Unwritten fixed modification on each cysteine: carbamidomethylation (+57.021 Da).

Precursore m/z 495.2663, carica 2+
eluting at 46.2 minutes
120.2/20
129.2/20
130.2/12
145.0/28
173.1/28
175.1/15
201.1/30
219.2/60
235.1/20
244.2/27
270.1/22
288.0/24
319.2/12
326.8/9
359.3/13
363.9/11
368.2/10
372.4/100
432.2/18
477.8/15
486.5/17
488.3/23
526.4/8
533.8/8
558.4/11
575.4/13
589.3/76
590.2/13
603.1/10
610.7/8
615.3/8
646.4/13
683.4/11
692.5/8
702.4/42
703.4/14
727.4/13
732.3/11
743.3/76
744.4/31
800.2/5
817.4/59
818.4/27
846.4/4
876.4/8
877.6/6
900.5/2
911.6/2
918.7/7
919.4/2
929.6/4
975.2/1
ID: ATDLTEIAR (very high, 99%)
Formula: C41H72N12O16
Precursor mass error: -0.9 ppm
Share of listed intensity explained: 39%
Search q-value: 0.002
Precursor neutral mass: 988.518 Da
Order not fixed by the main ion series: A1-T2, I7-A8
Peak assignments: {"y1": 175.1, "y3": 359.3, "y4": 488.3, "y5": 589.3, "y6": 702.4, "y7": 817.4, "b2": 173.1, "b3": 288.0, "y8-H2O": 900.5, "b3-H2O": 270.1, "a2": 145.0, "precursor-H2O^2+": 486.5, "y5 13C": 590.2, "y6 13C": 703.4, "y7 13C": 818.4}

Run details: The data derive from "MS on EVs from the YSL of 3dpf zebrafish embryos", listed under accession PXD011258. The biological material was derived from Danio rerio. Proteolysis: trypsin. Setup: LTQ Orbitrap, HCD. MS2 resolution: low (0.5 m/z tolerance).